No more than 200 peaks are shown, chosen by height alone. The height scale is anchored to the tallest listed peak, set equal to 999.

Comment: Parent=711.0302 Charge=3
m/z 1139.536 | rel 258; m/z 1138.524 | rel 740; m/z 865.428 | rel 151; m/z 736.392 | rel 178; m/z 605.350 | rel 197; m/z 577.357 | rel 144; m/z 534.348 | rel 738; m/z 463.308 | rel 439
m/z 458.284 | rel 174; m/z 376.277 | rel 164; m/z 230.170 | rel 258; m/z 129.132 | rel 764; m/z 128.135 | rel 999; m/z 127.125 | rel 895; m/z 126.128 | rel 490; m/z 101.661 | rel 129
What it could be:
1) [TMT6plex]-VEFMESADVC[Carbamidomethyl]SLASK[TMT6plex] (confidence 0.99)
Calculated monoisotopic mass: 2130.0743 Da; Bonds covered: 8 of 14; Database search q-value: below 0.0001; Source protein: Complement C3a.1 precursor (c3a.1, A0A8M1P7C1); Position in protein: 850-864; Species: Danio rerio; Measured neutral mass: 2130.069 Da; Residues the ladder does not order: V1-E2, S6-D8, V9-L12
Annotated peaks:
128.135,reporter
127.125,reporter
129.132,reporter
1138.524,b8
534.348,y3
126.128,reporter
463.308,y2
230.170,tag ion
1139.536,b8 isotope
605.350,b3
736.392,b4
458.284,b2
376.277,y1
865.428,b5
577.357,a3

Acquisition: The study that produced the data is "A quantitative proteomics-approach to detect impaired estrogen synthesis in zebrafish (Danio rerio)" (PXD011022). The sample under study is from Danio rerio. Recorded for this sample: material: testis; time: 21 days exposure. Proteins were subjected to digestion with trypsin. Data were collected on Q Exactive.